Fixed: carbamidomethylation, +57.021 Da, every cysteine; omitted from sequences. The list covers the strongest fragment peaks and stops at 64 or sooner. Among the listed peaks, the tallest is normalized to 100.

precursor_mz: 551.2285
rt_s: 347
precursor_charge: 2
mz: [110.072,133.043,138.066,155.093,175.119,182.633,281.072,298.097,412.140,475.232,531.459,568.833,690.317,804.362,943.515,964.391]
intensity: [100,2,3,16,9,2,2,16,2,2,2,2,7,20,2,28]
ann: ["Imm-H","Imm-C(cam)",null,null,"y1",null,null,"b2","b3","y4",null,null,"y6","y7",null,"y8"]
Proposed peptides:
#1 HCNSQNGER (99%)
PTMs: only the fixed ones
Molecular formula: C40H64N18O17S
Monoisotopic mass: 1100.4418 Da
Species: Homo sapiens
Order taken from the database: S4-Q5, N6-E8

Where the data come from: Origin (species): Homo sapiens. The sample: material: cell line; strain: OVSAHO. Digestion was done with trypsin. Ions fragmented via HCD.